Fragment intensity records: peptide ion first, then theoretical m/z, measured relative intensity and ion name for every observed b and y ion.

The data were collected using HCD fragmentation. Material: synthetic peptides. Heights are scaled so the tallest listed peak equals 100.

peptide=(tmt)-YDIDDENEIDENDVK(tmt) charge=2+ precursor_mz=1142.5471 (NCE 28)
376.276,53% (y1+) / 393.234,17% (b1+) / 475.344,100% (y2+) / 508.260,54% (b2+) / 590.371,12% (y3+) / 621.345,16% (b3+) / 704.414,16% (y4+) / 736.371,56% (b4+)
833.457,47% (y5+) / 851.398,64% (b5+) / 948.484,20% (y6+) / 980.441,15% (b6+) / 1061.568,11% (y7+) / 1094.484,6% (b7+) / 1190.610,3% (y8+) / 1223.526,16% (b8+)
1304.653,8% (y9+) / 1336.611,10% (b9+) / 1433.696,17% (y10+) / 1451.638,16% (b10+) / 1548.723,9% (y11+) / 1580.680,3% (b11+) / 1776.834,5% (y13+) / 1809.750,7% (b13+)

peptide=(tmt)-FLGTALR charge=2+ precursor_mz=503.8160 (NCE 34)
175.119,100% (y1+) / 288.203,3% (y2+) / 315.700,5% (y6++) / 359.240,2% (y3+) / 377.239,18% (b1+) / 460.288,2% (y4+) / 490.323,10% (b2+) / 517.309,13% (y5+)
547.344,7% (b3+) / 630.393,19% (y6+) / 648.392,17% (b4+) / 719.429,37% (b5+) / 832.513,15% (b6+)

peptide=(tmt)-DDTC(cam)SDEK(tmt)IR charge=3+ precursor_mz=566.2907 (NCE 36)
175.119,38% (y1+) / 288.203,3% (y2+) / 323.234,18% (y3++) / 345.197,11% (b1+) / 387.755,100% (y4++) / 445.269,5% (y5++) / 460.224,36% (b2+) / 488.785,4% (y6++)
561.272,16% (b3+) / 568.800,6% (y7++) / 619.324,51% (y8++) / 676.838,23% (y9++) / 705.335,45% (b8++) / 721.302,7% (b4+) / 761.877,35% (b9++) / 774.503,2% (y4+)
808.334,3% (b5+) / 923.361,33% (b6+) / 976.562,2% (y6+) / 1052.404,4% (b7+)

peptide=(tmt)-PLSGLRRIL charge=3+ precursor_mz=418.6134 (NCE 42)
132.102,15% (y1+) / 245.186,4% (y2+) / 327.223,26% (b1+) / 364.250,8% (y6++) / 401.287,26% (y3+) / 407.767,15% (y7++) / 427.276,43% (b6++) / 440.307,100% (b2+)
464.309,10% (y8++) / 505.327,6% (b7++) / 527.339,39% (b3+) / 584.361,38% (b4+) / 697.445,7% (b5+) / 727.494,4% (y6+) / 814.526,8% (y7+) / 853.546,6% (b6+)
927.610,6% (y8+)

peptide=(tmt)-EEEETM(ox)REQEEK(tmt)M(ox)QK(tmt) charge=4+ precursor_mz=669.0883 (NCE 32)
488.255,20% (b2+) / 504.817,60% (y4++) / 569.339,40% (y5++) / 617.298,60% (b3+) / 633.860,20% (y6++) / 643.338,100% (y11+++) / 686.352,40% (y12+++) / 697.889,40% (y7++)
746.341,100% (b4+) / 762.411,40% (y8++) / 772.380,20% (y14+++) / 847.388,20% (b5+)

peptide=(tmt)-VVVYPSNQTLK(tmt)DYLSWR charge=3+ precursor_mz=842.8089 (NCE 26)
175.119,23% (y1+) / 329.239,38% (b1+) / 428.307,23% (b2+) / 527.375,31% (b3+) / 690.439,31% (b4+) / 724.378,69% (y5+) / 902.024,100% (b12++) / 918.994,31% (y13++)
1000.526,23% (y14++) / 1040.098,15% (b14++) / 1050.060,15% (y15++) / 1083.614,8% (b15++) / 1099.594,46% (y16++) / 1176.654,8% (b16++)

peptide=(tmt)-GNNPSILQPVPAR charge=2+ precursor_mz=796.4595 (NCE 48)
175.119,61% (y1+) / 246.156,5% (y2+) / 287.192,38% (b1+) / 343.209,41% (y3+) / 401.235,49% (b2+) / 442.277,4% (y4+) / 447.282,3% (y8++) / 515.278,100% (b3+)
539.330,29% (y5+) / 612.330,14% (b4+) / 667.389,3% (y6+) / 699.362,65% (b5+) / 780.473,8% (y7+) / 812.446,35% (b6+) / 893.557,4% (y8+) / 925.530,11% (b7+)
980.589,3% (y9+) / 1053.589,4% (b8+) / 1077.641,7% (y10+)

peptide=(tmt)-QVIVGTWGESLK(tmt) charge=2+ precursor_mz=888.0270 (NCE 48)
358.229,100% (b1+) / 376.276,15% (y1+) / 457.297,51% (b2+) / 489.360,4% (y2+) / 570.381,19% (b3+) / 576.392,5% (y3+) / 669.450,4% (b4+) / 726.471,3% (b5+)
762.456,3% (y5+) / 827.519,1% (b6+)

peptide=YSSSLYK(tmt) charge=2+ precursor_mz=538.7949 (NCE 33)
251.103,12% (b2+) / 376.276,32% (y1+) / 425.167,1% (b4+) / 538.251,1% (b5+) / 539.339,100% (y2+) / 652.423,16% (y3+) / 739.455,12% (y4+) / 826.487,15% (y5+)
913.519,5% (y6+)

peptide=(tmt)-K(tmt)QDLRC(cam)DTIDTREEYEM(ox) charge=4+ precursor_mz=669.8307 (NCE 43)
166.053,26% (y1+) / 294.218,7% (b1++) / 295.096,1% (y2+) / 358.247,7% (b2++) / 367.238,8% (b5+++) / 415.760,100% (b3++) / 420.581,3% (b6+++) / 458.924,49% (b7+++)
472.302,8% (b4++) / 492.606,6% (b8+++) / 530.301,3% (b9+++) / 550.353,3% (b5++) / 568.643,26% (b10+++) / 587.428,3% (b1+) / 602.326,5% (b11+++) / 687.882,8% (b7++)
715.487,1% (b2+) / 738.406,4% (b8++) / 740.388,3% (b14+++) / 794.948,2% (b9++) / 830.514,15% (b3+) / 852.461,12% (b10++) / 902.985,2% (b11++) / 973.393,1% (y7+)

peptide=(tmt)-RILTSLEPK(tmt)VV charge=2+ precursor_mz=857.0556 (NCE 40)
386.271,49% (b1+) / 521.827,9% (b7++) / 574.413,8% (y3+) / 612.439,6% (b3+) / 671.465,100% (y4+) / 748.982,48% (b9++) / 798.516,14% (b10++) / 800.519,19% (b5+)
913.603,11% (b6+) / 1000.624,9% (y7+) / 1042.646,56% (b7+) / 1101.672,7% (y8+) / 1214.756,8% (y9+) / 1327.840,6% (y10+)

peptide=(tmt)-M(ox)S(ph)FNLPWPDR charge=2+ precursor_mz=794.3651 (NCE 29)
175.119,100% (y1+) / 290.146,3% (y2+) / 377.206,15% (b1+) / 387.199,59% (y3+) / 544.204,7% (b2+) / 573.278,7% (y4+) / 670.331,84% (y5+) / 783.415,20% (y6+)
805.315,12% (b4+) / 897.458,11% (y7+) / 918.399,23% (b5+) / 1044.526,36% (y8+) / 1201.531,8% (b7+) / 1298.584,4% (b8+) / 1413.611,6% (b9+)